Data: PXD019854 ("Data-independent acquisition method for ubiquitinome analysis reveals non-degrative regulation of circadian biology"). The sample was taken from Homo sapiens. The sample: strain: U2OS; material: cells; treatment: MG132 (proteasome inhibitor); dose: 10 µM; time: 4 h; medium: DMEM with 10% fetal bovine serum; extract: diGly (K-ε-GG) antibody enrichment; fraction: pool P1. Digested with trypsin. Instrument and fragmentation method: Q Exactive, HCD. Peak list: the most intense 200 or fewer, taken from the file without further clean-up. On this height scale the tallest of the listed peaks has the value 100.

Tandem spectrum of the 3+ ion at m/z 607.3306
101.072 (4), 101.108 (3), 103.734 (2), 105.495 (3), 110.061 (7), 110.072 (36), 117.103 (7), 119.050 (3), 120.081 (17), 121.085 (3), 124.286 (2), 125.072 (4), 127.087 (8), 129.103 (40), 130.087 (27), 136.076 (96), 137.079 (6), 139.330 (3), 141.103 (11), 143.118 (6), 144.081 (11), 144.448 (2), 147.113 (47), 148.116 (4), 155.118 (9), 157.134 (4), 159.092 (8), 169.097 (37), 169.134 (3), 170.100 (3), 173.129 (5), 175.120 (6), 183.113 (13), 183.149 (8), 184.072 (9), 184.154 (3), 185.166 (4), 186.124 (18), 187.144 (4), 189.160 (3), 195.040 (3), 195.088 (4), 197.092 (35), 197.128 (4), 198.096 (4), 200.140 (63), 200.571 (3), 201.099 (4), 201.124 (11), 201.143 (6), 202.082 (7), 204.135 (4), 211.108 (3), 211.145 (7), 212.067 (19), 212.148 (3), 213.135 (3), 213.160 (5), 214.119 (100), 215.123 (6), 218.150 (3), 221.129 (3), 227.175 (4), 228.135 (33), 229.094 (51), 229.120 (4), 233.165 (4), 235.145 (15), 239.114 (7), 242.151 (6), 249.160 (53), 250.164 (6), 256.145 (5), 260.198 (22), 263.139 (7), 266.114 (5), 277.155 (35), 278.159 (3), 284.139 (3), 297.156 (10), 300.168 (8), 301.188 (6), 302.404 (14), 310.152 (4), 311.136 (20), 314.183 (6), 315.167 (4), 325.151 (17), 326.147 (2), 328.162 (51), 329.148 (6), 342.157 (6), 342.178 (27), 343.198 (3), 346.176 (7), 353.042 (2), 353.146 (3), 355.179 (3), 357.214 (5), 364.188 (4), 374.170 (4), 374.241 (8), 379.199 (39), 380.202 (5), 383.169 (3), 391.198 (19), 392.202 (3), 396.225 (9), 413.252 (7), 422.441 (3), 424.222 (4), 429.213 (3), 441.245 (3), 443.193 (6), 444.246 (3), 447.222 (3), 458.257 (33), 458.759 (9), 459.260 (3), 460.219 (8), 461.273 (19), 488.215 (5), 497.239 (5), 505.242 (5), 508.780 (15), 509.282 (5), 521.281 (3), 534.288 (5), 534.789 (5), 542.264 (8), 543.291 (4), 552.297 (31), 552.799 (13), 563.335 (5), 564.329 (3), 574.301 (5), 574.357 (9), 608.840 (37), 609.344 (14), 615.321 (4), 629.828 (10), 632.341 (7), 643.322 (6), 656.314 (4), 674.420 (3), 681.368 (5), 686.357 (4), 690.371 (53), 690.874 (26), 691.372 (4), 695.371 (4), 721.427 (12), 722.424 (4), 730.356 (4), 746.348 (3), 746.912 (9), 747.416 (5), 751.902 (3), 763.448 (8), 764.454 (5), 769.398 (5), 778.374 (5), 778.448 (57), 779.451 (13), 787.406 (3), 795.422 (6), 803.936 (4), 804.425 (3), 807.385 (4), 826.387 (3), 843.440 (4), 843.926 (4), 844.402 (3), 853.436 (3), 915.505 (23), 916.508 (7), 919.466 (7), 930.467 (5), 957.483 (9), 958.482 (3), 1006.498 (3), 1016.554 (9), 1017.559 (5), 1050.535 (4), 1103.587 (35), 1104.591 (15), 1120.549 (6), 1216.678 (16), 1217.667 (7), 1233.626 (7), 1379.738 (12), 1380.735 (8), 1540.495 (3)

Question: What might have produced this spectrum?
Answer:
* VNNIYLSTHGFLSNLK (99%)

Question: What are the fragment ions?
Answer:
y1 +K 147.11
y2 +L 260.20
y3 +N 374.24
y4 +S 461.27
y5 +L 574.36
y6 +F 721.43
y7 +G 778.45
y8 +H 915.51
y8^2+ 458.26
y9 +T 1016.55
y9^2+ 508.78
y10 +S 1103.59
y10^2+ 552.30
y11 +L 1216.68
y12 +Y 1379.74
y12^2+ 690.37
y13^2+ +I 746.91
y14^2+ +N 803.94
b2 +VN 214.12
b3 +N 328.16
b4 +I 441.25
b7 +YLS 804.43
y1-H2O 129.10
y1-NH3 130.09
y3-NH3 357.21
y4-NH3 444.25
y10-H2O^2+ 543.29
y12-H2O^2+ 681.37
y14-NH3^2+ 795.42
b2-NH3 197.09
b3-H2O 310.15
b3-NH3 311.14
b4-NH3 424.22
b7-NH3 787.41
a2 186.12
a3 300.17
a4 413.25
int. LS-CO 173.13
int. LS-H2O 183.11
int. SN-H2O 184.07
int. HG 195.09
int. NI-CO 200.14
int. NN-CO 201.10
int. LS 201.12
int. SN 202.08
int. NI 228.14
int. NN 229.09
int. TH 239.11
int. IY-CO 249.16
int. IY 277.16
int. LSN-H2O 297.16
int. LSN 315.17
int. STH 326.15
int. HGF 342.16
int. NNI 342.18
int. YLS-H2O 346.18
int. YLS 364.19
int. STHG 383.17
int. NIY 391.20
int. NNIY 505.24
K immonium 101.11
H immonium 110.07
F immonium 120.08
Y immonium 136.08
F immonium iso1 121.09
Y immonium iso1 137.08
y1 iso1 148.12
b2-NH3 iso1 198.10
b2 iso1 215.12
int. IY-CO iso1 250.16
int. IY iso1 278.16
int. NIY iso1 392.20
y8^2+ iso1 458.76
y8^2+ iso2 459.26
y9^2+ iso1 509.28
y10^2+ iso1 552.80
y12^2+ iso1 690.87
y12^2+ iso2 691.37
y6 iso1 722.42
y13^2+ iso1 747.42
y7 iso1 779.45
y8 iso1 916.51
y9 iso1 1017.56
y10 iso1 1104.59
y12 iso1 1380.74

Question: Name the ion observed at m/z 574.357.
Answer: At m/z 574.357 the ion is y5, which denotes the last 5 residues (LSNLK), charge 1+.